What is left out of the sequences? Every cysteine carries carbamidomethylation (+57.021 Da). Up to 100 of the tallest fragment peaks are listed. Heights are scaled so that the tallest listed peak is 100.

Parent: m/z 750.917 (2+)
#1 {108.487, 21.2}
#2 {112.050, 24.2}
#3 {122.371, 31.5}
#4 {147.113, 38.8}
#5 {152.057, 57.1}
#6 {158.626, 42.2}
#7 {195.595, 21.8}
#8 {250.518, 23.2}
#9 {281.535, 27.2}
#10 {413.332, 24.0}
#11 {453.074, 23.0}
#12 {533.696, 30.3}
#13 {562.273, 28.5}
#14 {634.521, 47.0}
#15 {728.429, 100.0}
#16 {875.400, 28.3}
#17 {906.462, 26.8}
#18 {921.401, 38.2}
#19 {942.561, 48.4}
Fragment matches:
147.113	y1 +K
728.429	y7
942.561	y9 +TI
Peptide: STLEQTIGNTPLVK
ID confidence: tentative, 60%

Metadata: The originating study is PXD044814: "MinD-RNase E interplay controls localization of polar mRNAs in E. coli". Sample origin: Escherichia coli. Sample details: strain: chi1488 (minicell-producing); material: minicells (cell poles); extract: anti-GFP pull-down of MS2-GFP-bound RNA, on-bead tryptic digest. Cleavage enzyme: trypsin. Instrument: Q Exactive Plus. Charge deconvolution was applied to those fragments whose charge was readable.